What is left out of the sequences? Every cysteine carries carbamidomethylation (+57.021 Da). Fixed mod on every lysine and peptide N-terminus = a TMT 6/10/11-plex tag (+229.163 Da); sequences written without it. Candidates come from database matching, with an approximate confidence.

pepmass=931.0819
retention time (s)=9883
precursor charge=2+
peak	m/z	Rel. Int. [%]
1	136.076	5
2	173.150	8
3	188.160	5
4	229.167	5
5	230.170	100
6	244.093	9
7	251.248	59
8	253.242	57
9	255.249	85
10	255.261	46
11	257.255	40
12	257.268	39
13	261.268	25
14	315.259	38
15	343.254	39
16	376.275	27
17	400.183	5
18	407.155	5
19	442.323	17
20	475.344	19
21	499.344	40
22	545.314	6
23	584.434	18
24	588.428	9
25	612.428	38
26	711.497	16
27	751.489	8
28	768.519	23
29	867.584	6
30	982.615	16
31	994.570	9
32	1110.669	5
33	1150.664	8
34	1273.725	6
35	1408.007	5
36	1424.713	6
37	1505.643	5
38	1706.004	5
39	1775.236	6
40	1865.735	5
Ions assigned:
- y1, 376.28
- y2, 475.34
- y3, 588.43
- y4, 751.49
- y6, 994.57
- y8, 1150.66
- b1, 343.25
- b2, 442.32
- b3, 499.34
- b4, 612.43
- b5, 711.50
- b6, 768.52
- b7, 867.58
- b8, 982.62
- b9, 1110.67
- b10, 1273.73
- a1, 315.26
- a4, 584.43
- int. GVDQ, 400.18
- int. DQY, 407.16
- imm(Y), 136.08
- intact tag, 230.17
Leading candidate: IVGLVGVDQYLVK, very high
Mods: only the fixed ones
Chemical formula: C82[13C]8H151N17[15N]2O22
Precursor error: +0.1 ppm
Matched intensity: 52%
Cleavages seen: 12 of 12
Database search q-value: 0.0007
Precursor neutral mass: 1860.149 Da
Peptide ends: one end was not made by the enzyme

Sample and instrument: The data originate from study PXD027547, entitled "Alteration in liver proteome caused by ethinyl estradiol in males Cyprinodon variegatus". Species sampled: Cyprinodon variegatus. Recorded for this sample: run type: fraction series; material: liver; sex: male; TMT mix: 5 ethinyl estradiol 100 ng/L pools and 5 solvent control (DMSO) pools; time: 7 days exposure. Enzyme used for proteolysis: trypsin. The mass spectrometer used for acquisition was LTQ Orbitrap Elite.